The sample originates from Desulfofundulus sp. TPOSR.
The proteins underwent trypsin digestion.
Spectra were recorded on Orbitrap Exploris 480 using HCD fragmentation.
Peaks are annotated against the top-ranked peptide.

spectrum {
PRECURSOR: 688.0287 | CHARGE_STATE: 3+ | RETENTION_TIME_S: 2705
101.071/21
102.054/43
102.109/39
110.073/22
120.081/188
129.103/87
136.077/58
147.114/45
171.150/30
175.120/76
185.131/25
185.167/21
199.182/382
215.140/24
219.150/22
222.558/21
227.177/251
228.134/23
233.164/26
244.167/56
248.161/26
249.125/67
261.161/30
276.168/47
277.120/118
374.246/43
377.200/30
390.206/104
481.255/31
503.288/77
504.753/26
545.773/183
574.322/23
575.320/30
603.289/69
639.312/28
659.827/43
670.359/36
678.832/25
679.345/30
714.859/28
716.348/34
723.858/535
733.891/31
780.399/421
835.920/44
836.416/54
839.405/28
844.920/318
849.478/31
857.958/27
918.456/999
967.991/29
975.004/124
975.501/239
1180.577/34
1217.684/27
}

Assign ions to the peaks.
immonium F: 120.081
y1+: 175.120
LA internal: 185.131
a2+: 199.182
b2+: 227.177
LF-CO internal: 233.164
FE-CO internal: 249.125
LF internal: 261.161
FE internal: 277.120
b3+: 374.246
y3+: 377.200
LFE internal: 390.206
y8++: 481.255
b4+: 503.288
y9++: 545.773
y10++: 603.289
y11++: 659.827
y13-H2O++: 714.859
y6-NH3+: 716.348
y13++: 723.858
y14++: 780.399
y15-H2O++: 835.920
y15-NH3++: 836.416
y15++: 844.920
y16++: 918.456
y17++: 975.004
y17++ M+1: 975.501

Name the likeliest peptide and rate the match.
ILFELAGIDEEVAREAMR
Conf.: near certain

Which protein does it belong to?
Large ribosomal subunit protein uL16 (rplP, A0A1M6G8I8, Desulfofundulus thermosubterraneus), residues 103 to 120.

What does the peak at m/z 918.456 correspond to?
m/z 918.456 is labelled y16++, which refers to the last 16 residues (FELAGIDEEVAREAMR), charge 2+.

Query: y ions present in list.
y1, y3, y8, y9, y10, y11, y13, y14, y15, y16 and y17.